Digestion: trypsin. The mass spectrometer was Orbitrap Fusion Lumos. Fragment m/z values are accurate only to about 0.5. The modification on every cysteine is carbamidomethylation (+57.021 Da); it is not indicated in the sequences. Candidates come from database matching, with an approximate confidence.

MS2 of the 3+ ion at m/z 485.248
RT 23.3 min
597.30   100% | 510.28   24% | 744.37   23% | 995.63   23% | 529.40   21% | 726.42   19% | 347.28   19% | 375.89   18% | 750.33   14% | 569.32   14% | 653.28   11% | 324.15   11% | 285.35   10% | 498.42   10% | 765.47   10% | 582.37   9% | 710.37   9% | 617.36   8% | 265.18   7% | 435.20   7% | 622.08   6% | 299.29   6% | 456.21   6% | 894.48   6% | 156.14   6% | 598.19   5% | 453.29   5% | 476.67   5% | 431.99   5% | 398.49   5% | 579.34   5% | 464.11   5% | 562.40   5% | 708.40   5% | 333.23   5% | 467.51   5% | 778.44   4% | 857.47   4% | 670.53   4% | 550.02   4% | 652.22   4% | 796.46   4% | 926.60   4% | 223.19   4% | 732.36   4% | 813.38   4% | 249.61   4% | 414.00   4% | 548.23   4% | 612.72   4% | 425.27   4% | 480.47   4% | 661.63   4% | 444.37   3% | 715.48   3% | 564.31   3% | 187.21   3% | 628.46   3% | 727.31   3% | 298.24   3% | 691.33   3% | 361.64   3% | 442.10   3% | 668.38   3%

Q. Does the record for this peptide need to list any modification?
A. Nope.

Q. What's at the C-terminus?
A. Arginine (R)

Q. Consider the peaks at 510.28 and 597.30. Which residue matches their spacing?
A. It works out to 87.02, which fits serine (S) (residue mass 87.03).

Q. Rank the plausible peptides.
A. NDTKPSTISYATR
Assignment confidence: 99%
Close rivals: none found

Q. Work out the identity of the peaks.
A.
  347.28 y(3)
  498.42 y(9) 2+
  510.28 y(4)
  562.40 y(10) 2+
  579.34 y(5)-H2O
  597.30 y(5)
  598.19 y(5) isotope
  670.53 y(12) 2+
  710.37 y(6)
  726.42 b(7)-H2O
  744.37 b(7)
  857.47 b(8)
  995.63 y(9)

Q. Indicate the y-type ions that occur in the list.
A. y3, y4, y5, y6, y9, y10 and y12.

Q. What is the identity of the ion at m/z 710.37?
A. At m/z 710.37 the ion is y(6), which denotes the last 6 residues (ISYATR), charge 1+.

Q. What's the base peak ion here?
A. Peak m/z 597.30 -> y(5): the last 5 residues (SYATR), charge 1+.